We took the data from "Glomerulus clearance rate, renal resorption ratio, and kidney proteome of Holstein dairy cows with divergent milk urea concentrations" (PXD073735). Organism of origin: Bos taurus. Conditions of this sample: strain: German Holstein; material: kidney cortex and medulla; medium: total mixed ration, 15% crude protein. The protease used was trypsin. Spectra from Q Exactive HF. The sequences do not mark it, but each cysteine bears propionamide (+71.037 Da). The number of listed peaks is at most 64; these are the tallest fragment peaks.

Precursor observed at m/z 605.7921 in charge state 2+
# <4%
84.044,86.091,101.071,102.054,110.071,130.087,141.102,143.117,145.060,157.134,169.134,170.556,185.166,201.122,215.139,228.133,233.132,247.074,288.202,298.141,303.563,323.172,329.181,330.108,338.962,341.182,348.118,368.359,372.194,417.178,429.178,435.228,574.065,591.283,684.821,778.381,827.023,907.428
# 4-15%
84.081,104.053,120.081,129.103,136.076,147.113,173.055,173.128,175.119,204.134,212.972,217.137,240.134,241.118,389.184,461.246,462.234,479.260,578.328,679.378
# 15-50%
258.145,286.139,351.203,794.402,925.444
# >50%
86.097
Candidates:
1. N[+0.9840]GIMDTVQFGK (prob. 98%)
Modified residues: deamidation on N1
Monoisotopic mass: 1209.5700 Da
Precursor mass error: -0.3 ppm
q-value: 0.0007
Observed mass: 1209.570 Da
Order not fixed by the main ion series: N1-G2
Marked peaks:
84.044 → immonium Q-NH3
84.081 → immonium K-NH3
86.097 → immonium L/I
101.071 → immonium Q
104.053 → immonium M
120.081 → immonium F
129.103 → y1-H2O+
130.087 → y1-NH3+
145.060 → a2+
147.113 → y1+
173.055 → b2+
173.128 → TV-CO internal
201.122 → TV internal
204.134 → y2+
228.133 → VQ internal
247.074 → MD internal
258.145 → a3+
286.139 → b3+
329.181 → TVQ internal
351.203 → y3+
389.184 → a4+
417.178 → b4+
462.234 → y4-NH3+
479.260 → y4+
578.328 → y5+
679.378 → y6+
794.402 → y7+
907.428 → y8-H2O+
925.444 → y8+